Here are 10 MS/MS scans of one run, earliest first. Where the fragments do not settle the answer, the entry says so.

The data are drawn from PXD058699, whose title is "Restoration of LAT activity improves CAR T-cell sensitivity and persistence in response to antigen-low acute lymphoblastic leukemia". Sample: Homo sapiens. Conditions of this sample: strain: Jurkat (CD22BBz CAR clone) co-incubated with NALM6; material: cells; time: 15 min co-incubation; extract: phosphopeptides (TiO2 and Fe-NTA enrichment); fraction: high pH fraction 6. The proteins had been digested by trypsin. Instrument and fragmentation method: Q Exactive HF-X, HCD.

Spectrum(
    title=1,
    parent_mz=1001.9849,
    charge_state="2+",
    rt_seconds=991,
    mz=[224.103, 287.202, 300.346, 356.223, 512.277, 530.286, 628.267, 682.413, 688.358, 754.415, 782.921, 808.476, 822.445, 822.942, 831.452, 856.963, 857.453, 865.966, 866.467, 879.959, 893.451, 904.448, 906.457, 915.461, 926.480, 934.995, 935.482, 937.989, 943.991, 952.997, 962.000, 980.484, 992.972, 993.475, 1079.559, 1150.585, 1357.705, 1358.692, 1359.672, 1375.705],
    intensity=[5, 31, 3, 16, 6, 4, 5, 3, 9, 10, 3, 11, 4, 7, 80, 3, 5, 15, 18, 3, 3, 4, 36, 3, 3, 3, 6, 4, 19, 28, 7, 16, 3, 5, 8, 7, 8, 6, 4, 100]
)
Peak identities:
* 893.45 = y8
* 980.48 = y9
* 1079.56 = y10
* 1150.59 = y11
* 1375.71 = y13
* 688.36 = y13^2
* 754.42 = y14^2
* 782.92 = y15^2
* 831.45 = y16^2
* 628.27 = b6
* 1357.71 = y13-H2O
* 1358.69 = y13-NH3
* 822.45 = y16-H2O^2
* 822.94 = y16-NH3^2
* 865.97 = y17-H3PO4^2
* 530.29 = b6-H3PO4
* 953.00 = parent-H3PO4^2
* 992.97 = parent-H2O^2
* 993.48 = parent-NH3^2
* 287.20 = internal PGK[Label:2H(4)]
* 866.47 = y17-H3PO4^2 iso1
Best hit: SSS[Phospho]PGK[Label:2H(4)]PQAVSSLNSSHSR[Label:13C(6)]
Estimated confidence: probable
Calculated mass: 2001.9514 Da
Matched intensity: 72%
Residues whose order the peaks leave open: S1-S3, P7-Q8, S12-R19

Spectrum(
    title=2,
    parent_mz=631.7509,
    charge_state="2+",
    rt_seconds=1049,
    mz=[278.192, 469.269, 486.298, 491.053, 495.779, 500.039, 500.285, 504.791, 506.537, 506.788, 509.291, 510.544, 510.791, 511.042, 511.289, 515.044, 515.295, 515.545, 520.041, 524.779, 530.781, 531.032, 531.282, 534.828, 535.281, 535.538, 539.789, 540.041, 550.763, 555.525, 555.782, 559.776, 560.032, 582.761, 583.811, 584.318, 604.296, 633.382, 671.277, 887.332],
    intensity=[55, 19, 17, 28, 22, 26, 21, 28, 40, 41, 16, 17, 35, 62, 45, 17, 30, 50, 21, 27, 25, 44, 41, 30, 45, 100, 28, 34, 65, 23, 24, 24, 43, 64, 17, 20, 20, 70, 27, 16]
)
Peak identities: no ion series assigned
Best hit: not identified

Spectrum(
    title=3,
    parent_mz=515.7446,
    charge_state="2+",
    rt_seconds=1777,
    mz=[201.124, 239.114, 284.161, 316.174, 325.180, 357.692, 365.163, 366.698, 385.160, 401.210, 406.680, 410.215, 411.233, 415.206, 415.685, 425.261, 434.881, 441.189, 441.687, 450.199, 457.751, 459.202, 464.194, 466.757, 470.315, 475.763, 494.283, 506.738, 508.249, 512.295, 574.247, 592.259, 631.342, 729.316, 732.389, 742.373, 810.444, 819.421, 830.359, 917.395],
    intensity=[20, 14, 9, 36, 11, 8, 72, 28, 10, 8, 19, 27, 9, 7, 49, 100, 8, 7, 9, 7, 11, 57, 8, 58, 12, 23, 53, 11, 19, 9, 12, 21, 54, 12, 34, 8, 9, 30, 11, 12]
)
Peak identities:
* 425.26 = y3
* 592.26 = y4
* 729.32 = y5
* 365.16 = y5^2
* 830.36 = y6
* 415.69 = y6^2
* 917.40 = y7
* 459.20 = y7^2
* 201.12 = b2
* 494.28 = y4-H3PO4
* 574.25 = y4-H2O
* 631.34 = y5-H3PO4
* 316.17 = y5-H3PO4^2
* 732.39 = y6-H3PO4
* 366.70 = y6-H3PO4^2
* 406.68 = y6-H2O^2
* 819.42 = y7-H3PO4
* 410.22 = y7-H3PO4^2
* 450.20 = y7-H2O^2
* 284.16 = b3-H2O
* 508.25 = b5-H3PO4
* 466.76 = parent-H3PO4^2
* 506.74 = parent-H2O^2
* 239.11 = internal TH
Best hit: LSTHS[Phospho]PFR[Label:13C(6)]
Estimated confidence: confident
Calculated mass: 1029.4740 Da
Matched intensity: 83%
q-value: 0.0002
Residues whose order the peaks leave open: P6-R8

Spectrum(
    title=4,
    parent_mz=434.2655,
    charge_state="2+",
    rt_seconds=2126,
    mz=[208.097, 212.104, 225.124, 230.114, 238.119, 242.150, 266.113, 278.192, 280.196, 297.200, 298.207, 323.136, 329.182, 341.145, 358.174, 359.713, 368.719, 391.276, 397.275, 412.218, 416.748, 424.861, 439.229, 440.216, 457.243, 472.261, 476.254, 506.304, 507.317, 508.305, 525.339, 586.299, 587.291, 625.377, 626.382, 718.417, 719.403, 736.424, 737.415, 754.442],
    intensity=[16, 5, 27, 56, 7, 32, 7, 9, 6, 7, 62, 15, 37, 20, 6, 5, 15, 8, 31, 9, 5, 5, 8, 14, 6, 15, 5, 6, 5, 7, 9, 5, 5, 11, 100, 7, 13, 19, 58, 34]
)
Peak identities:
* 298.21 = y2
* 397.28 = y3
* 525.34 = y4
* 626.38 = y5
* 754.44 = y6
* 242.15 = b2
* 280.20 = y2-H2O
* 508.31 = y4-NH3
* 736.42 = y6-H2O
* 737.42 = y6-NH3
* 368.72 = y6-H2O^2
* 225.12 = b2-NH3
* 212.10 = internal QT-H2O
* 230.11 = internal QT
* 329.18 = internal TQV
* 358.17 = internal QTQ
* 457.24 = internal QTQV
* 476.25 = internal TQVF
Best hit: LQTQVFK[Label:2H(4)]
Estimated confidence: confident
Calculated mass: 866.5164 Da
Matched intensity: 72%
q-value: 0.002
Residues whose order the peaks leave open: F6-K7

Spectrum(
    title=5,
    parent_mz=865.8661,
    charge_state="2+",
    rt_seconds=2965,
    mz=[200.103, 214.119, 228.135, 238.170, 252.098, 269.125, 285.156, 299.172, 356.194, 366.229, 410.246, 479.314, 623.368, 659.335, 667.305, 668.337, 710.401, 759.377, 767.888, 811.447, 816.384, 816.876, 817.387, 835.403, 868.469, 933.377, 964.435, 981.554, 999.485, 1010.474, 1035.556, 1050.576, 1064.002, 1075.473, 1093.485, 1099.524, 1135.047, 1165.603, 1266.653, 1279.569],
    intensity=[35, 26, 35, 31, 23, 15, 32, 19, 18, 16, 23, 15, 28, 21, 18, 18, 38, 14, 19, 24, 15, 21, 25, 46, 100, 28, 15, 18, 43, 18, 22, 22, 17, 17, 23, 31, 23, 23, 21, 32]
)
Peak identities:
* 238.17 = y2
* 366.23 = y3
* 479.31 = y4
* 623.37 = y6
* 710.40 = y7
* 811.45 = y8
* 868.47 = y9
* 981.55 = y10
* 200.10 = b2
* 1050.58 = y11-H3PO4
* 1165.60 = y12-H3PO4
* 1266.65 = y13-H3PO4
* 269.13 = b3-H3PO4
* 816.88 = parent-H3PO4^2
Best hit: AQS[Phospho]TDS[Phospho]LGTSGSLQSK[Label:2H(4)]
Estimated confidence: probable
Calculated mass: 1729.7111 Da
Matched intensity: 40%
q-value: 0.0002
Residues whose order the peaks leave open: A1-Q2, S3-S6, G11-S12, S15-K16

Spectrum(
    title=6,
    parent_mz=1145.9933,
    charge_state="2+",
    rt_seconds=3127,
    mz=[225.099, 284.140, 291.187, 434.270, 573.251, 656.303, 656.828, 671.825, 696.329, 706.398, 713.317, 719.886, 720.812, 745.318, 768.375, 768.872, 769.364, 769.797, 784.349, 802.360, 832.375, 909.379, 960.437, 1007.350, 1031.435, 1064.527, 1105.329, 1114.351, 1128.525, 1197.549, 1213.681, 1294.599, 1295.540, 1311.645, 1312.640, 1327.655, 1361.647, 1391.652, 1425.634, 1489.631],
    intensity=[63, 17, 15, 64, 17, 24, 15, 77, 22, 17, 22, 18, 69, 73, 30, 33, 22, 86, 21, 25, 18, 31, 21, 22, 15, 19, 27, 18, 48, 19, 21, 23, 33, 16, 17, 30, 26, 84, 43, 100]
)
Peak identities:
* 832.38 = y8
* 960.44 = y10
* 1128.53 = y12
* 1489.63 = y15
* 745.32 = y15^2
* 573.25 = b5
* 802.36 = b7
* 768.38 = y8-CH4SO
* 1064.53 = y12-CH4SO
* 1197.55 = y13-H3PO4
* 1294.60 = y14-H3PO4
* 1391.65 = y15-H3PO4
* 1425.63 = y15-CH4SO
* 696.33 = y15-H3PO4^2
* 713.32 = y15-CH4SO^2
* 784.35 = b7-H2O
* 1361.65 = b14-H3PO4
Best hit: VSEEQTQPPS[Phospho]PAGAGM[Oxidation]STAMGR[Label:13C(6)]
Estimated confidence: possible
Next best: VSEEQTQPPS[Phospho]PAGAGMSTAM[Oxidation]GR[Label:13C(6)], possible
The peaks do not settle the modification site.

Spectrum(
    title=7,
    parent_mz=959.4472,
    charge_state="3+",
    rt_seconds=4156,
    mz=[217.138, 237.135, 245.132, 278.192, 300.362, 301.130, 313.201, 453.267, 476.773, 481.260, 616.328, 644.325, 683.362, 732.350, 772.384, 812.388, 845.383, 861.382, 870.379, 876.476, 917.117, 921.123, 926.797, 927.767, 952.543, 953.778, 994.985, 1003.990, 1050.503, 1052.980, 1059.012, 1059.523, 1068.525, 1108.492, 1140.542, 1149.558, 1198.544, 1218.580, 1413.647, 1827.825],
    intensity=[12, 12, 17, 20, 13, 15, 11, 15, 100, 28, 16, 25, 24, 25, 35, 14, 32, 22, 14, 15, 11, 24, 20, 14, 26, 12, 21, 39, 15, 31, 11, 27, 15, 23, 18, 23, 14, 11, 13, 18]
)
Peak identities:
* 278.19 = y2
* 313.20 = y5^2
* 952.54 = y8
* 476.77 = y8^2
* 732.35 = y12^2
* 1052.98 = y19^2
* 1198.54 = y21^2
* 245.13 = b2
* 481.26 = b4
* 644.33 = b5
* 772.38 = b6
* 1413.65 = b13
* 683.36 = y12-H3PO4^2
* 1003.99 = y19-H3PO4^2
* 1108.49 = y20-NH3^2
* 1149.56 = y21-H3PO4^2
* 217.14 = a2
* 453.27 = a4
* 616.33 = a5
* 926.80 = parent-H3PO4^3
* 953.78 = parent-NH3^3
* 237.14 = internal VH
* 301.13 = internal HY
Best hit: LMVHYQPVAGSDDWGST[Phospho]PTEQGR[Label:13C(6)]PR[Label:13C(6)]
Estimated confidence: likely
Next best: LMVHYQPVAGSDDWGS[Phospho]TPTEQGR[Label:13C(6)]PR[Label:13C(6)], unlikely
The peaks do not settle the modification site.

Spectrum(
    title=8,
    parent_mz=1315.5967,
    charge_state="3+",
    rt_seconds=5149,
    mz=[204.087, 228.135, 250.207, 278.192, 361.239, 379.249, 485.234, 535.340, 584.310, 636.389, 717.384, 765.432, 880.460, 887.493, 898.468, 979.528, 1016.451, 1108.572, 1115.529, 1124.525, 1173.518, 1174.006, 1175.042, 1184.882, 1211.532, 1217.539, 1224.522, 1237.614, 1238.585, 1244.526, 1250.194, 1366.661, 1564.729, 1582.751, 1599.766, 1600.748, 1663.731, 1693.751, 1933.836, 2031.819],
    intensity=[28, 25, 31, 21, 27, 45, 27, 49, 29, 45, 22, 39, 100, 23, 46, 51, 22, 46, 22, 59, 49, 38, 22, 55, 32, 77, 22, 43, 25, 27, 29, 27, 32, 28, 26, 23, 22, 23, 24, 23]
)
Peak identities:
* 250.21 = y2
* 379.25 = y3
* 535.34 = y5
* 636.39 = y6
* 765.43 = y7
* 880.46 = y8
* 979.53 = y9
* 1108.57 = y10
* 1237.61 = y11
* 1366.66 = y12
* 1173.52 = y20^2
* 228.14 = b2
* 485.23 = b5
* 584.31 = b6
* 898.47 = b9
* 1599.77 = b15
* 361.24 = y3-H2O
* 1564.73 = y14-H3PO4
* 1693.75 = y15-H3PO4
* 2031.82 = y17-NH3
* 1124.53 = y20-H3PO4^2
* 1175.04 = y21-H3PO4^2
* 1582.75 = b15-NH3
Best hit: VQGEAVSNIQENTQTPTVQEES[Phospho]EEEEVDETGVEVK[Label:2H(4)]
Estimated confidence: probable
Calculated mass: 3943.7521 Da
Matched intensity: 64%
Residues whose order the peaks leave open: V1-Q2, G3-A5, S7-I9, Q10-T15, P16-E23, G31-V32, V34-K35

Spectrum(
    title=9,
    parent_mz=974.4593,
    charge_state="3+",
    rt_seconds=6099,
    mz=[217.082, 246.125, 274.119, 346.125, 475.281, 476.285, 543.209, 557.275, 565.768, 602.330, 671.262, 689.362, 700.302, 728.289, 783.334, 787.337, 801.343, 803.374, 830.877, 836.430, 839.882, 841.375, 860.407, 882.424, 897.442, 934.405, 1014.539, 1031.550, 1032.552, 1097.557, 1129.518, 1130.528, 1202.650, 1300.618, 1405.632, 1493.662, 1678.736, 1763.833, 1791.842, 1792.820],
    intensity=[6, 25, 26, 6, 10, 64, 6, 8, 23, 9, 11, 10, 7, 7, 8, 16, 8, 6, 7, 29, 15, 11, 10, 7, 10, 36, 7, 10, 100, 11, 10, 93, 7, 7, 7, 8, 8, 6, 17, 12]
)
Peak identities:
* 476.29 = y4
* 700.30 = y6
* 787.34 = y7
* 934.41 = y8
* 1130.53 = y10
* 565.77 = y10^2
* 1300.62 = y12
* 274.12 = b2
* 1493.66 = b13
* 1678.74 = b15
* 839.88 = b15^2
* 1791.84 = b16
* 602.33 = y6-H3PO4
* 689.36 = y7-H3PO4
* 836.43 = y8-H3PO4
* 1032.55 = y10-H3PO4
* 1202.65 = y12-H3PO4
* 801.34 = b7-H2O
* 830.88 = b15-H2O^2
* 246.13 = a2
* 1763.83 = a16
* 217.08 = internal SE
* 346.13 = internal SEE
* 543.21 = internal PSDNE
* 671.26 = internal PSDNEQ
Best hit: SWSEESLK[Label:2H(4)]PSDNEQGLPVFSGS[Phospho]PPMK[Label:2H(4)]
Estimated confidence: probable
Calculated mass: 2920.3442 Da
Matched intensity: 80%
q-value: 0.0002
Residues whose order the peaks leave open: S1-W2, S3-E13, P17-V18, G21-S22, P23-K26

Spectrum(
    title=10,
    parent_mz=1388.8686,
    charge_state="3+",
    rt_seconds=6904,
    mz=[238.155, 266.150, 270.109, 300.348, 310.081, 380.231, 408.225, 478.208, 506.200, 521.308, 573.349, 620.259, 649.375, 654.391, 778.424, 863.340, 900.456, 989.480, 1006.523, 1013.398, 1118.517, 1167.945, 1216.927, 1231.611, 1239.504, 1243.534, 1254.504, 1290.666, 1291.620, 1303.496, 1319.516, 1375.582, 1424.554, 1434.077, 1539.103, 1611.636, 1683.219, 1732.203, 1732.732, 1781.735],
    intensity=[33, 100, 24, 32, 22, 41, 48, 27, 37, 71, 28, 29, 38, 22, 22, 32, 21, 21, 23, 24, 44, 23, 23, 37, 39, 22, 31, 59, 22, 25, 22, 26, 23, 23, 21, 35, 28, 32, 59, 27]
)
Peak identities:
* 573.35 = y4
* 310.08 = b3
* 506.20 = b5
* 900.46 = y7-H3PO4
* 1239.50 = y10-H3PO4
* 620.26 = y10-H3PO4^2
* 1611.64 = y14-H3PO4
* 863.34 = y15-H3PO4^2
* 1013.40 = y18-H3PO4^2
* 1303.50 = y23-H3PO4^2
* 1424.55 = y25-H3PO4^2
* 408.23 = b5-H3PO4
* 521.31 = b6-H3PO4
* 649.38 = b7-H3PO4
* 778.42 = b8-H3PO4
* 1006.52 = b10-H3PO4
* 478.21 = a5
Best hit: AAS[Phospho]PVLQEDIDIEGVQS[Phospho]EGQDNGAEDS[Phospho]GDT[Phospho]EDELRR
Estimated confidence: probable
Calculated mass: 4163.5808 Da
Matched intensity: 41%
Residues whose order the peaks leave open: A1-S3, P4-V5, L6-D32, E33-R36